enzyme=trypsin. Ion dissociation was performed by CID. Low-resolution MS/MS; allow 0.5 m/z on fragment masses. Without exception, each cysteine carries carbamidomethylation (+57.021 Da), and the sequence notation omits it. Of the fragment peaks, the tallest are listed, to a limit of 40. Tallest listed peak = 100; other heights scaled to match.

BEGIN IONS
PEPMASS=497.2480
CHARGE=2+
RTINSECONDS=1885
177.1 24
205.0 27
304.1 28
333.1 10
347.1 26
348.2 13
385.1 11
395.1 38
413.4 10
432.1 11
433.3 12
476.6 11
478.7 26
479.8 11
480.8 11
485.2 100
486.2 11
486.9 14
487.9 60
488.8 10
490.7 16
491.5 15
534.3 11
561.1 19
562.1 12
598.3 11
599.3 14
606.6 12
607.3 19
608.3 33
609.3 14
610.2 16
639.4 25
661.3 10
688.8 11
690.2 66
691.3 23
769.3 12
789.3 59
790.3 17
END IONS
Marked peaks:
333.1 y3+ +GEK
432.1 y4+ +V
561.1 y5+ +E
690.2 y6+ +E
789.3 y7+ +V
395.1 y7++
205.0 b2+ +GF
304.1 b3+ +V
661.3 b6+ +EEV
177.1 a2+
487.9 precursor-H2O++
691.3 y6+ 13C
790.3 y7+ 13C
What it could be:
  GFVEEVGEK, probability 99%
Mods: none
Elemental formula: C44H68N10O16
Mass error: -0.0 ppm
Explained intensity: 45%
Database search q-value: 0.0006
Observed mass: 992.481 Da
Residues whose order the peaks leave open: G1-F2, G7-K9